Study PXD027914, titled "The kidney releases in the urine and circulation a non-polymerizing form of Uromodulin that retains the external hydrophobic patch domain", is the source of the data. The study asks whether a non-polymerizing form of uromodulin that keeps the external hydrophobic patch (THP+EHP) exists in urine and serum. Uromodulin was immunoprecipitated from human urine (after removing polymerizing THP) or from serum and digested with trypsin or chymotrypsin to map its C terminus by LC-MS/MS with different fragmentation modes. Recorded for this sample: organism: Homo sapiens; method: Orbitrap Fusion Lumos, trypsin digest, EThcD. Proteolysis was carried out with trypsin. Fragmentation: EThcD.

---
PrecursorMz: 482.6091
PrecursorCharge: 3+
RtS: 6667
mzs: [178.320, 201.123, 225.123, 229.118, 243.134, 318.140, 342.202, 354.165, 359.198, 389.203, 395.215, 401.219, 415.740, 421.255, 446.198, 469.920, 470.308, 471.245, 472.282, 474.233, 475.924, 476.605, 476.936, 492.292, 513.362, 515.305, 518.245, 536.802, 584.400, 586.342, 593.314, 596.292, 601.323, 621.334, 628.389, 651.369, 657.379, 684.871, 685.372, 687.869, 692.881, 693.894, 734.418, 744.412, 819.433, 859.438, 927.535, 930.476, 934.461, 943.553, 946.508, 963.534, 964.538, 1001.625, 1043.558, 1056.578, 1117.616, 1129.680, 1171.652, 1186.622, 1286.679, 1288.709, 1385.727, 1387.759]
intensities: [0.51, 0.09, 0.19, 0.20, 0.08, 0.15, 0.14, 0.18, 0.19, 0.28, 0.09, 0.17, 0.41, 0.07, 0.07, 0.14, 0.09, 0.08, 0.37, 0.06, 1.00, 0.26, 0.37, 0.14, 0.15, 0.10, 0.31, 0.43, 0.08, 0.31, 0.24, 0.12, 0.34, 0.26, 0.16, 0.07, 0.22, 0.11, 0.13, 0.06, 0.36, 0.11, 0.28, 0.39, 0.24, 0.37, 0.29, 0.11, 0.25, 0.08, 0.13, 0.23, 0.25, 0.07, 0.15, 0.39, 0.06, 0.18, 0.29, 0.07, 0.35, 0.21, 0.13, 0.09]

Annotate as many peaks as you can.
318.140,c3+
446.198,c4+
476.605,precursor-H2O+++
476.936,precursor-NH3+++
513.362,z4+
628.389,z5+
651.369,z11++
819.433,c7+
934.461,c8+
1001.625,z8+
1129.680,z9+

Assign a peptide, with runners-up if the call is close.
1. QDGQFLLDLIKR (0.99)

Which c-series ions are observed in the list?
c3, c4, c7 and c8.

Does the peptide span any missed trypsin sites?
1, namely after K11.

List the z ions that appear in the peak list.
z4, z5, z8, z9 and z11.